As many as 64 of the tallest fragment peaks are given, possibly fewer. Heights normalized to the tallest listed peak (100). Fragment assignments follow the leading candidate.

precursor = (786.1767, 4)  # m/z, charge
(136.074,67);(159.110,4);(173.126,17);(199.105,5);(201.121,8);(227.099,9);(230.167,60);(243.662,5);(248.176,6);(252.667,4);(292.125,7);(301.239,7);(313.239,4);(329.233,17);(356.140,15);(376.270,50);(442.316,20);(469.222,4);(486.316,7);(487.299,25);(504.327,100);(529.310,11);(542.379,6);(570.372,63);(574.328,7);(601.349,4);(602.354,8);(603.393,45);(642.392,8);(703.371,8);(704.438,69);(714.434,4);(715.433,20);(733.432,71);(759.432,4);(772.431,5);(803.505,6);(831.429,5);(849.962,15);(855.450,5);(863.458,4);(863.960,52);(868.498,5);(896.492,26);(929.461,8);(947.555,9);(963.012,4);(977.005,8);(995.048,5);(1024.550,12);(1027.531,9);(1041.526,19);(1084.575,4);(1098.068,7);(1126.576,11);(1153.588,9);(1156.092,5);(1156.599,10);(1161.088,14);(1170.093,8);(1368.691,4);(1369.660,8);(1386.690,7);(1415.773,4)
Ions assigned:
y2 504.327
b4 733.432
y4 704.438
imm(Y) 136.074
b3 570.372
intact tag 230.167
b10++ 863.960
y1 376.270
y3 603.393
b5 896.492
y2-NH3 487.299
b2 442.316
b13++ 1041.526
b1 329.233
internal-VT-CO 173.126
internal-PEE 356.140
b16-H2O++ 1161.088
b6 1024.550
b15++ 1126.576
b7 1153.588
internal-PE 227.099
y7 947.555
b9 1369.660
b16++ 1170.093
b12++ 977.005
internal-VT 201.121
internal-ESEK(+229.16) 703.371
b14++ 1098.068
internal-QY 292.125
y2-H2O 486.316
a1 301.239
internal-SEK(+229.16) 574.328
a3 542.379
y5 803.505
a5 868.498
b10-NH3++ 855.450
internal-PE-CO 199.105
y14++ 995.048
y2++ 252.667
internal-PEEL 469.222
y11 1415.773
Sequence: (+229.16)-VLQYYQESEK(+229.16)PEELGSVTVQK(+229.16) 99%
Mods: a TMT 6/10/11-plex tag on the N-terminus, a TMT 6/10/11-plex tag on K10 and a TMT 6/10/11-plex tag on K21
Precursor mass error: -13.9 ppm
Matched intensity: 85%
Protein match: Mitochondrial carrier homolog 2 (Mtch2, Q791V5)
Order taken from the database: S8-E9, P11-E12

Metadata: This one is from Mus musculus. Experimental condition: run type: fraction series; material: striatum; mixed conditions: vehicle + L-dopa and sitagliptin + L-dopa; fraction: fraction 01. Protease for the digest: trypsin. Instrument = Orbitrap Exploris 240; fragmentation = HCD.